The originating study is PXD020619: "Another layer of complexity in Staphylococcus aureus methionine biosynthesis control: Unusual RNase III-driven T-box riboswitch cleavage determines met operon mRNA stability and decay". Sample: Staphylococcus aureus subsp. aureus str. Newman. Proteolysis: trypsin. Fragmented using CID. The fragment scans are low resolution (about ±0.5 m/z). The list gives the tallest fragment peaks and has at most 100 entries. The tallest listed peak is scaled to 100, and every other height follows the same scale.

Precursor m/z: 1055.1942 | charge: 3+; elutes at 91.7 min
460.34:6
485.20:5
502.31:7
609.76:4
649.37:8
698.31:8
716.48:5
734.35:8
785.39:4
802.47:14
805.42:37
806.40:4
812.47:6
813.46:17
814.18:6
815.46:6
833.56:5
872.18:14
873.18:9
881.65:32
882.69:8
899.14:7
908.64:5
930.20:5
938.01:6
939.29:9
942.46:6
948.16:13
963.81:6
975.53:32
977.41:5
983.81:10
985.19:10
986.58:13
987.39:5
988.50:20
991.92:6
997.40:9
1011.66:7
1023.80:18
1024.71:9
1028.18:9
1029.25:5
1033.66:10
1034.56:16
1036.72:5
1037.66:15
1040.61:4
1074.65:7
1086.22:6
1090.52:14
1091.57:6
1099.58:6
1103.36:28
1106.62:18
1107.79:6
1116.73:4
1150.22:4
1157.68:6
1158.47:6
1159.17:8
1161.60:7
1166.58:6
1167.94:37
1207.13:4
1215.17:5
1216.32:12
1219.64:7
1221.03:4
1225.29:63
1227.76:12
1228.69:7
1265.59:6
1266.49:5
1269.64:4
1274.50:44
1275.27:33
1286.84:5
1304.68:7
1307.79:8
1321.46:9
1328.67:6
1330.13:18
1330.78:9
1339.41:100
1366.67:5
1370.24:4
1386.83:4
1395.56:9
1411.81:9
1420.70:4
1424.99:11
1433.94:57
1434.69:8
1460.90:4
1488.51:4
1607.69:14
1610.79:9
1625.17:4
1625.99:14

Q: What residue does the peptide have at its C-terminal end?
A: Arginine [R].

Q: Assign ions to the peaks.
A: y6-H2O 716.48 | y6 734.35 | a8 802.47 | b8-H2O 812.47 | y15++ or b8-NH3 813.46 | y7-H2O 815.46 | y7 833.56 | y16++ 881.65 | b9-NH3 942.46 | y9 1033.66 | b20++ 1037.66 | y20++ 1074.65 | y10 1090.52 | y10 13C 1091.57 | b11-H2O 1099.58 | y21++ 1103.36 | y22++ 1167.94 | y23++ 1225.29 | y11 1227.76 | y11 13C 1228.69 | y24++ 1274.50 | y25++ 1339.41 | b28++ 1433.94 | y28++ 1488.51 | y15 1625.99

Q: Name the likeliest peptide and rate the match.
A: MGANIEVDEGTATIK[Label:13C(6)15N(2)]PSTLHGAEVYASDLR[Label:13C(6)15N(4)] (high)

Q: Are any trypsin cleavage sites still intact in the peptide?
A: None present.

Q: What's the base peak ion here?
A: mz=1339.41; ion=y25++; description=the last 25 residues (EVDEGTATIKPSTLHGAEVYASDLR), charge 2+

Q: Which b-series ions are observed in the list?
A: b20 and b28.